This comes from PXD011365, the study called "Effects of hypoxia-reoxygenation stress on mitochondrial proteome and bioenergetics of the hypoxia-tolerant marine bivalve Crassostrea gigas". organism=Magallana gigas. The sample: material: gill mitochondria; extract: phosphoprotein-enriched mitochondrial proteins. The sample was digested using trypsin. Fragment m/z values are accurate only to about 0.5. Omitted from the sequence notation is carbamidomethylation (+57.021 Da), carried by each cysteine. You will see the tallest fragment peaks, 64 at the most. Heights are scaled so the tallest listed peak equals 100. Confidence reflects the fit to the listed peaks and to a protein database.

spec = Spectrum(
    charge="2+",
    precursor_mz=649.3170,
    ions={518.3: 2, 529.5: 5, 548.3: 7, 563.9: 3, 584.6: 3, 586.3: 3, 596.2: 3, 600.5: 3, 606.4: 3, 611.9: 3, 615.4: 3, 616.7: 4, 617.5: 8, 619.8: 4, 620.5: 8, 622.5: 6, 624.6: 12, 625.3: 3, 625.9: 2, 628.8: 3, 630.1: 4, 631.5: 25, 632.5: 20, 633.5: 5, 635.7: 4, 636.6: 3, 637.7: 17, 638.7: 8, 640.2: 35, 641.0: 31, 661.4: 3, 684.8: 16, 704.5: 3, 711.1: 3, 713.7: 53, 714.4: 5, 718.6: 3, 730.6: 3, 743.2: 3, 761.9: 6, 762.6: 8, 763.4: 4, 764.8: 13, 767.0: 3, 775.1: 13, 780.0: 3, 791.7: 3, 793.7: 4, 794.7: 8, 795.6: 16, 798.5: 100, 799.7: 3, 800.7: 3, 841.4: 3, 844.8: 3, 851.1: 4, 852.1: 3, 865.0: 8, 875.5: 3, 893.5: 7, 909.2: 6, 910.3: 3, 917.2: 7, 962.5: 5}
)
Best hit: M[Oxidation]STSITLENTGK
Reliability: high, 90%
Calculated mass: 1296.6231 Da
Matched intensity: 11%
Assignments: {"parent-H2O^2+": 640.2, "y7": 762.6, "y5": 548.3, "y9": 962.5, "y7 M+1": 763.4, "y6": 661.4, "b5-H2O": 518.3}